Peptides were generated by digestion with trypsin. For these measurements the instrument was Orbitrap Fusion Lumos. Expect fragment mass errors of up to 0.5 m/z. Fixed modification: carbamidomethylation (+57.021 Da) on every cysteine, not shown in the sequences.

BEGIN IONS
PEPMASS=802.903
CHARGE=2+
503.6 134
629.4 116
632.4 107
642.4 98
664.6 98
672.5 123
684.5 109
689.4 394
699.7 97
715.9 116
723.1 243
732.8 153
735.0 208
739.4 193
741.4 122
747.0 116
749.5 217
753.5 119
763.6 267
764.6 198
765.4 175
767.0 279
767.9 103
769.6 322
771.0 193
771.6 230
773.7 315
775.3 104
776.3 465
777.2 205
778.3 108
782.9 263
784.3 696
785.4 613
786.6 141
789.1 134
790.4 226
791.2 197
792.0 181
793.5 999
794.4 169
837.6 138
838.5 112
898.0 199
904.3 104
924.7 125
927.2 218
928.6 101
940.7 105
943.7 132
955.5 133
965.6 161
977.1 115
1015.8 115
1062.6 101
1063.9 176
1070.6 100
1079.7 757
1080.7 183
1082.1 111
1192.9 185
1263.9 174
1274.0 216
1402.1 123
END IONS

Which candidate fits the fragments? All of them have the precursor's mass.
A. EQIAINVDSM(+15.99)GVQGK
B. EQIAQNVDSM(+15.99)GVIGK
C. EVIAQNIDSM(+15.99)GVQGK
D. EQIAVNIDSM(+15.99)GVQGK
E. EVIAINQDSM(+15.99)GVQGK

E, namely EVIAINQDSM(+15.99)GVQGK.

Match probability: 0.98
Ion assignments: p-H2O++ (793.5), y10+ (1079.7), b12+ (1274.0), y11+ (1192.9), y10+ iso1 (1080.7), y12+ (1263.9), y9+ (965.6), y8+ (837.6), b13+ (1402.1)